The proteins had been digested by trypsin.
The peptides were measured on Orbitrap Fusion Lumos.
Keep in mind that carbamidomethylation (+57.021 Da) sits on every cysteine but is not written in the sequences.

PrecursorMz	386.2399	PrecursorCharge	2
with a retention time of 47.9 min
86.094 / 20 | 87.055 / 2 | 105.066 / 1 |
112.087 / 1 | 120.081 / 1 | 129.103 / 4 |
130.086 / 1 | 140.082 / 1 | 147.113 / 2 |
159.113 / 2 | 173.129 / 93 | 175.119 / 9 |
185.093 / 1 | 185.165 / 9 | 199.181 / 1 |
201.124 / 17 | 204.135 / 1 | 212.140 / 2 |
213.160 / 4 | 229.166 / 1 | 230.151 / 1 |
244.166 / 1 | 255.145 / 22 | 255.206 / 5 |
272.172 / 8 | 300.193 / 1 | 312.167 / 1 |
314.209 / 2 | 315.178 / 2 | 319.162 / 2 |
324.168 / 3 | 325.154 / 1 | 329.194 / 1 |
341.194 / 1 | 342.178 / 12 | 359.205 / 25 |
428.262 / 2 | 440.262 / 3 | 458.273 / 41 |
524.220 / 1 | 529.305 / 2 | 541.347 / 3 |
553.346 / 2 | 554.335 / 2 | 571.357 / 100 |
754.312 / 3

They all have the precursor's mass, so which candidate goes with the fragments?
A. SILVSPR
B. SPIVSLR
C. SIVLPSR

(A)

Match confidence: 0.99
Matched peaks: 112.087 (imm R-NH3); 173.129 (a2); 175.119 (y1); 185.093 (internal SP); 185.165 (internal LV-CO); 201.124 (b2); 213.160 (internal LV); 255.145 (y2-NH3); 272.172 (y2); 300.193 (internal LVS); 314.209 (b3); 341.194 (y3-H2O); 342.178 (y3-NH3); 359.205 (y3); 440.262 (y4-H2O); 458.273 (y4); 553.346 (y5-H2O); 554.335 (y5-NH3); 571.357 (y5)